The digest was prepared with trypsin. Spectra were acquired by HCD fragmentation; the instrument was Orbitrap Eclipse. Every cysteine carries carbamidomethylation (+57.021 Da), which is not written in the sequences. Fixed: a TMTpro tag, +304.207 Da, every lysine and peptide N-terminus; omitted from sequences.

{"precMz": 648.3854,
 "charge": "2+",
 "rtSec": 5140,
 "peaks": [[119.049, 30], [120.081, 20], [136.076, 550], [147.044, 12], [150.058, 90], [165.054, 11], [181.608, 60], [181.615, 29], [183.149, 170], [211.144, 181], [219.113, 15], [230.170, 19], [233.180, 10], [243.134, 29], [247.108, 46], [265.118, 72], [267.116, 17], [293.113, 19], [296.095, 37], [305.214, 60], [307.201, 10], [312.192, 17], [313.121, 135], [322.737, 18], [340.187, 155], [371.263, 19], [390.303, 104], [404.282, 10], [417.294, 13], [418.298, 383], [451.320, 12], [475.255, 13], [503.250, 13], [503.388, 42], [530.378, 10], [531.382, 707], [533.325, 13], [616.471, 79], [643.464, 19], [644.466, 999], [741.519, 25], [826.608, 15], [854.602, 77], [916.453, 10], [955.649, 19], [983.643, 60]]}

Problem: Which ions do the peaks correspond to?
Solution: 150.058: y1 +M, 313.121: y2 +Y, 418.298: b1 +L, 531.382: b2 +L, 644.466: b3 +L, 741.519: b4 +P, 854.602: b5 +L, 983.643: b6 +E, 390.303: a1, 503.388: a2, 616.471: a3, 826.608: a5, 955.649: a6, 183.149: int LP-CO, 211.144: int LP, 243.134: int LE, 265.118: int EY-CO, 293.113: int EY, 340.187: int PLE, 503.250: int PLEY, 136.076: Imm-Y, 305.214: whole tag

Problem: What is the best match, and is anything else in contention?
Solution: LLLPLEYM (prob. 99%)

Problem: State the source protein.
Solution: Sister chromatid cohesion protein PDS5 homolog A (PDS5A, Q29RF7), residues 943 to 950.

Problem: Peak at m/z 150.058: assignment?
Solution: The signal at m/z 150.058 corresponds to y1, namely the last residue (M), charge 1+.